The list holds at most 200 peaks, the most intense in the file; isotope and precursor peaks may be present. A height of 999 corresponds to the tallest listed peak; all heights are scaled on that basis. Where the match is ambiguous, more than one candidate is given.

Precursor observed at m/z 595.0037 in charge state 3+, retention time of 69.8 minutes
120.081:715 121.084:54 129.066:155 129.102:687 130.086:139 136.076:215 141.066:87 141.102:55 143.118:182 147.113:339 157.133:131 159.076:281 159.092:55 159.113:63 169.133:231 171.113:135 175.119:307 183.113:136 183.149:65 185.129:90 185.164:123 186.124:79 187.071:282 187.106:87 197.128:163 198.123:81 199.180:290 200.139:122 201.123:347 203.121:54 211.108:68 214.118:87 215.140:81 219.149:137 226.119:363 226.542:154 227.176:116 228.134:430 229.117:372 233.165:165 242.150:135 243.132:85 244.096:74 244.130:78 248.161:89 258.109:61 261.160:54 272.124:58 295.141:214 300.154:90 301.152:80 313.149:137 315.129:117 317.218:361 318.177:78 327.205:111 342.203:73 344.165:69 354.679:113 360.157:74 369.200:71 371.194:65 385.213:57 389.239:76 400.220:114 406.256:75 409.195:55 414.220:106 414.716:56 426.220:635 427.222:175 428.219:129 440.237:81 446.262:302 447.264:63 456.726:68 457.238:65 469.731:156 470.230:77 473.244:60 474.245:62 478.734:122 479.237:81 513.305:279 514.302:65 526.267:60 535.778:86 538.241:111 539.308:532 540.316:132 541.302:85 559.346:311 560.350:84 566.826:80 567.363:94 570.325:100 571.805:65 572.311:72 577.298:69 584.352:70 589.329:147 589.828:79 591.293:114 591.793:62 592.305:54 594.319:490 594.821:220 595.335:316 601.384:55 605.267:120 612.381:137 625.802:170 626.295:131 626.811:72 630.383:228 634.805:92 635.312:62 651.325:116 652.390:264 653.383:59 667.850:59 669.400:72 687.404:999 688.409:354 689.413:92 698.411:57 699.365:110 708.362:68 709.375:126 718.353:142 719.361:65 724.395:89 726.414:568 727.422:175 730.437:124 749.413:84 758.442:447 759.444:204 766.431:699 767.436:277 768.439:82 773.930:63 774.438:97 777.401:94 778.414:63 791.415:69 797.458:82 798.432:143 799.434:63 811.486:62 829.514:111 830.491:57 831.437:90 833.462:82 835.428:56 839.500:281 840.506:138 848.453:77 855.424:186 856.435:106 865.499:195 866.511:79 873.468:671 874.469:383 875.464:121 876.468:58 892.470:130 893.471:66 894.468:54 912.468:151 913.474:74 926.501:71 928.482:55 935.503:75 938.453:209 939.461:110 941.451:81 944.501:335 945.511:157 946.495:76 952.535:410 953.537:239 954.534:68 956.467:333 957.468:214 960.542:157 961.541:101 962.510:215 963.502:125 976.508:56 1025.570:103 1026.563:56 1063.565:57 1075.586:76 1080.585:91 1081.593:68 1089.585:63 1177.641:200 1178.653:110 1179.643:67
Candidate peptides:
* INVKDVGLAN(+0.98)AGAIEGLK, 0.99
Mods: deamidation on N10
Chemical formula: C78H135N21O26
Calculated mass: 1781.9887 Da
Error: +0.3 ppm
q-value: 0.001
Taxon: Fervidobacterium pennivorans
Annotation: 129.102 y_1-H2O, 130.086 y_1-NH3, 147.113 y_1, 159.113 y_3^2, 200.139 a_2, 211.108 b_2-NH3, 219.149 b_4-H2O^2, 228.134 b_2, 242.150 GLA internal, 258.109 AN(+0.98)A internal, 272.124 DVG internal, 300.154 LAN(+0.98) internal, 315.129 AN(+0.98)AG internal, 317.218 y_3, 327.205 b_3, 371.194 LAN(+0.98)A internal, 400.220 KDVG internal, 446.262 y_4, 447.264 y_4 isotope, 457.238 NVKD internal, 559.346 y_5, 560.350 y_5 isotope, 570.325 b_5, 589.329 prec-NH3^3, 630.383 y_6, 669.400 b_6, 687.404 y_7, 688.409 y_7 isotope, 689.413 y_7 2nd isotope, 726.414 b_7, 727.422 b_7 isotope, 758.442 y_8, 759.444 y_8 isotope, 839.500 b_8, 840.506 b_8 isotope, 873.468 y_9, 874.469 y_9 isotope, 875.464 y_9 2nd isotope, 876.468 y_9 3rd isotope, 926.501 y_10-H2O, 944.501 y_10, 945.511 y_10 isotope, 1025.570 b_10

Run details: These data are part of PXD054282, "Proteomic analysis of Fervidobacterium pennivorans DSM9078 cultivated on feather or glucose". Taxon: Fervidobacterium pennivorans DSM 9078. Proteins were extracted by bead-beating, briefly run into SDS-PAGE as a single band, alkylated and digested with trypsin. Peptides were analysed on an Orbitrap Exploris 480 in data-dependent mode and quantified by spectral counting. Enzymatic digestion was performed using trypsin. Spectra from Orbitrap Exploris 480.